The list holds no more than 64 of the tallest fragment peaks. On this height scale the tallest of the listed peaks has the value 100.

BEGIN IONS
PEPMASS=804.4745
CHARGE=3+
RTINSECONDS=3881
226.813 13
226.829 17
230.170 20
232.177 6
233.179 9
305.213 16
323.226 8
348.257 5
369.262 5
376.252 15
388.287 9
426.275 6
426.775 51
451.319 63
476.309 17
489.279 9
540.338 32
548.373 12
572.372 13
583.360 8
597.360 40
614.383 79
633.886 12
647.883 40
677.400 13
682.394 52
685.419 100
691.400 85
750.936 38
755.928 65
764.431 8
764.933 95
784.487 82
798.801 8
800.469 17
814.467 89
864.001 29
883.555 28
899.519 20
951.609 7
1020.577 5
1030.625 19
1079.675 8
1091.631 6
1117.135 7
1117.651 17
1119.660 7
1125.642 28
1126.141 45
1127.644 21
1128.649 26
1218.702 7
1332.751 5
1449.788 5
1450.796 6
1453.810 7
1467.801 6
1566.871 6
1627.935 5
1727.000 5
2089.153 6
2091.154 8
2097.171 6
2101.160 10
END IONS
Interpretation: (+304.21)-K(+304.21)DVQNTSFVVAYK(+304.21) - 99%
PTMs: a TMTpro tag on the N-terminus, a TMTpro tag on K1 and a TMTpro tag on K13 | Monoisotopic mass: 2410.4042 Da | Error: -1.0 ppm | Backbone bonds with an ion: 12 of 12 | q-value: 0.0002 | From protein: Protease (Bd1077, Q6MNZ5) | Protein positions: 285-297
Peak annotations: 451.319 (y1 +K(+304.21)), 614.383 (y2 +Y), 685.419 (y3 +A), 784.487 (y4 +V), 883.555 (y5 +V), 1030.625 (y6 +F), 1117.651 (y7 +S), 1218.702 (y8 +T), 1332.751 (y9 +N), 369.262 (b1(2+) +(+304.21)-K(+304.21)), 426.775 (b2(2+) +D), 951.609 (b3 +V), 476.309 (b3(2+)), 1079.675 (b4 +Q), 540.338 (b4(2+)), 597.360 (b5(2+) +N), 647.883 (b6(2+) +T), 691.400 (b7(2+) +S), 764.933 (b8(2+) +F), 1627.935 (b9 +V), 814.467 (b9(2+)), 1727.000 (b10 +V), 864.001 (b10(2+)), 899.519 (b11(2+) +A), 682.394 (b7-H2O(2+)), 755.928 (b8-H2O(2+)), 798.801 (p-NH3(3+)), 305.213 (intact tag)

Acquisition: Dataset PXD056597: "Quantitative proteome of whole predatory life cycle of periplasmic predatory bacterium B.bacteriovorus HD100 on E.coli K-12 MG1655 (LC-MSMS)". The sample is from Bdellovibrio bacteriovorus HD100. Recorded for this sample: strain: HD100 and K-12 MG1655; material: cell pellet; genotype: wild type; medium: Ca/HEPES buffer. Peptides were produced with trypsin as the protease. Spectrometer: Orbitrap Fusion Lumos.